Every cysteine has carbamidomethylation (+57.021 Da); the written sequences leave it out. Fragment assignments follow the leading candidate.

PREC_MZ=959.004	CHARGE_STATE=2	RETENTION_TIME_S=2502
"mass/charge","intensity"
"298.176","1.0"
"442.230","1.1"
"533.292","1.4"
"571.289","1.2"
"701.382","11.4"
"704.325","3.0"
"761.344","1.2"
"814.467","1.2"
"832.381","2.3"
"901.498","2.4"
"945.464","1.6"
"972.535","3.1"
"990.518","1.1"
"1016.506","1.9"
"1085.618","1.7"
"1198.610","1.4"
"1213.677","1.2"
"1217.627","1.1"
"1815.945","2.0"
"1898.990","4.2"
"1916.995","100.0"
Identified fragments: 298.176 (b3), 442.230 (b5), 533.292 (y5), 571.289 (b6-H2O), 701.382 (y7), 704.325 (b7), 761.344 (b8), 814.467 (y8), 832.381 (b9), 901.498 (y9), 945.464 (b10), 972.535 (y10), 1016.506 (b11), 1085.618 (y11), 1198.610 (b13-H2O), 1213.677 (y13), 1815.945 (y19), 1916.995 (p)
ID: TPVGSFN[+0.9840]GALASLPASELGK
Chance of being right: 99%
Chemical formula: C85H137N21O29
Calculated mass: 1915.9891 Da
Explained intensity: 96%
Bonds covered: 11 of 19
Protein match: Acetyl-CoA acetyltransferase (CCNA_00544, A0A0H3C5Q0)
Position in protein: 12-31
Order taken from the database: P2-V3, G4-S5, F6-N7, P14-A15, S16-K20

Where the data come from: The sample derives from Caulobacter vibrioides NA1000. Recorded for this sample: strain: NA1000; material: whole cells. Digestion: trypsin. What were the spectra measured on? timsTOF Pro.